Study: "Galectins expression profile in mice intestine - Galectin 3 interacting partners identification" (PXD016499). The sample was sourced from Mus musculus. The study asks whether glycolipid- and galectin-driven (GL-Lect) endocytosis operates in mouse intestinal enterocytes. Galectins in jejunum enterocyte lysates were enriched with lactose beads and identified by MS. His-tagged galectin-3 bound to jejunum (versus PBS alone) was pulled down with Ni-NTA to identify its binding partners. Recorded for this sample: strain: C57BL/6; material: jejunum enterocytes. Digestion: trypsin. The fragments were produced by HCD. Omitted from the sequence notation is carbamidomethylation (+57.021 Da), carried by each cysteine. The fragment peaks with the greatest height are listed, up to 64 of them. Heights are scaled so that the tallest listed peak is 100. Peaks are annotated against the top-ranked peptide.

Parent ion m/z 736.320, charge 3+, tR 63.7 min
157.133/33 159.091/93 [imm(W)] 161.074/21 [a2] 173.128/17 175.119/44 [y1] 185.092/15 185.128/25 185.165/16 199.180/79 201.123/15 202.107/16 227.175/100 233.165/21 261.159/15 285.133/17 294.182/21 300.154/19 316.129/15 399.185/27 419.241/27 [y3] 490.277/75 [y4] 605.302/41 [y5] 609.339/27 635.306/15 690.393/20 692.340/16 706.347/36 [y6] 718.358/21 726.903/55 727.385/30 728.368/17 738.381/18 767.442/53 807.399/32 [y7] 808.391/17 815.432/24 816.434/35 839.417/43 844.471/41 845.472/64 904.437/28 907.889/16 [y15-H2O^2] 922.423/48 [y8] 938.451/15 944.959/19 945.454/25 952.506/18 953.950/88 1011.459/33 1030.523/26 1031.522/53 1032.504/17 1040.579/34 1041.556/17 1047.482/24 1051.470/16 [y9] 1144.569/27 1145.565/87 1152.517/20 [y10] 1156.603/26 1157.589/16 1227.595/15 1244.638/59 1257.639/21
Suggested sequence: GMWEEKFM[Oxidation]TEDTTDAPFR
ID confidence: medium
Other contenders: GM[Oxidation]WEEKFMTEDTTDAPFR [very low]
Same sequence; the site is what is uncertain.
Species: Mus musculus